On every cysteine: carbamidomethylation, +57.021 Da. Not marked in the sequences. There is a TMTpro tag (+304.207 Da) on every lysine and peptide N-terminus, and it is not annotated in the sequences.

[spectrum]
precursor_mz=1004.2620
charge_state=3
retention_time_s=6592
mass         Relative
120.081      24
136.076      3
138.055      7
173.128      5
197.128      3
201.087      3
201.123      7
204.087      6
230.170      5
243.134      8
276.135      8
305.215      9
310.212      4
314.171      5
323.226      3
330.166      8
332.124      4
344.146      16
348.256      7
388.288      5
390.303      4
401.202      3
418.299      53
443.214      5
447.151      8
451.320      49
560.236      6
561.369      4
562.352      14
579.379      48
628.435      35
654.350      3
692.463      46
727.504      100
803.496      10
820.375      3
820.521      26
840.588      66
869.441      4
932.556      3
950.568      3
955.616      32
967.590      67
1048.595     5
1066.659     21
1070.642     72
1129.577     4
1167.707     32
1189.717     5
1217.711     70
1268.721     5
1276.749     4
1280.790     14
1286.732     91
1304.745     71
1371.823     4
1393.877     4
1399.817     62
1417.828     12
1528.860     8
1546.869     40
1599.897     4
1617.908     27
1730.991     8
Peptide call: LPLVLDDFSLEALLTVFQLQK
How sure: very high
Modified residues: only the fixed ones | Chemical formula: C130[13C]14H234N26[15N]4O38 | Theoretical neutral mass: 3009.7651 Da | Bonds covered: 19 of 20 | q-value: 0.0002 | Neutral mass: 3009.764 Da | Residues the ladder does not order: P2-L3
Explained peaks: 727.504 [b(4)]; 1286.732 [b(9)-18]; 1070.642 [b(7)]; 1304.745 [b(9)]; 1217.711 [b(8)]; 967.590 [y(5)]; 840.588 [b(5)]; 1399.817 [b(10)-18]; 418.299 [b(1)]; 451.320 [y(1)]; 579.379 [y(2)]; 692.463 [y(3)]; 1546.869 [b(11)]; 628.435 [b(3)]; 955.616 [b(6)]; 1167.707 [y(7)]; 1617.908 [b(12)]; 820.521 [y(4)]; 120.081 [immonium F]; 1066.659 [y(6)]; 344.146 [internal LDD]; 562.352 [y(2)-17]; 1280.790 [y(8)]; 1417.828 [b(10)]; 803.496 [y(4)-17]; 305.215 [whole tag]; 1528.860 [b(11)-18]; 243.134 [internal LE]; 330.166 [internal SLE]; 276.135 [internal FQ]; 1730.991 [b(13)]; 201.123 [internal SL]; 314.171 [internal LEA]; 173.128 [internal SL-28]; 443.214 [internal VLDD]; 1189.717 [a(8)]; 1393.877 [y(9)]; 1276.749 [a(9)]; 390.303 [a(1)]; 1599.897 [b(12)-18]; 310.212 [internal PLV]; 561.369 [y(2)-18]; 201.087 [internal EA]; 950.568 [y(5)-17]; 401.202 [internal SLEA]

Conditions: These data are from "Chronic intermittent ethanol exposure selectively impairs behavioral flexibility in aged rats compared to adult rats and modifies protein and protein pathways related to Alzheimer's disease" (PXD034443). Material from Rattus norvegicus was analysed. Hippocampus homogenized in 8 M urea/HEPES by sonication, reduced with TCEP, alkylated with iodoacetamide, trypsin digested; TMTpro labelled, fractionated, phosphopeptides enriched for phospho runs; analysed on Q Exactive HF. Recorded for this sample: material: hippocampus; time: young adult (8 weeks old at start); tmt mix: ethanol gavage and water gavage rats; fraction: 1. Proteins were cut into peptides with trypsin. Tandem mass spectra were obtained on Q Exactive HF.